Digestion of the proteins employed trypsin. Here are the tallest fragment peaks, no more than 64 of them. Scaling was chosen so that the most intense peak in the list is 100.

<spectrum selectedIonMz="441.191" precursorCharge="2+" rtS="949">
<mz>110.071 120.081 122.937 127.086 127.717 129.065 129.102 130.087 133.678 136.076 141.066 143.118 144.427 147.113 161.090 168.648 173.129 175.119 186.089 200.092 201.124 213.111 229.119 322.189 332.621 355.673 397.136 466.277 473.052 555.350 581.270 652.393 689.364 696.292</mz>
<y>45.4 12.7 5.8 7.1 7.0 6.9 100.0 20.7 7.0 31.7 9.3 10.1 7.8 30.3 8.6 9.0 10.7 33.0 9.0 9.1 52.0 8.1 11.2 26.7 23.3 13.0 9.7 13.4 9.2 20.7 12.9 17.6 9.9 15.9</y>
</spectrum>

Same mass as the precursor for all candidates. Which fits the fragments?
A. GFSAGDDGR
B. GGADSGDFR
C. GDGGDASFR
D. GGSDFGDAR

B fits best.

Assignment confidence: 0.98
Fragment annotation: 175.119 = y1; 322.189 = y2; 581.270 = y5; 696.292 = y6; 186.089 = b3; 120.081 = immonium F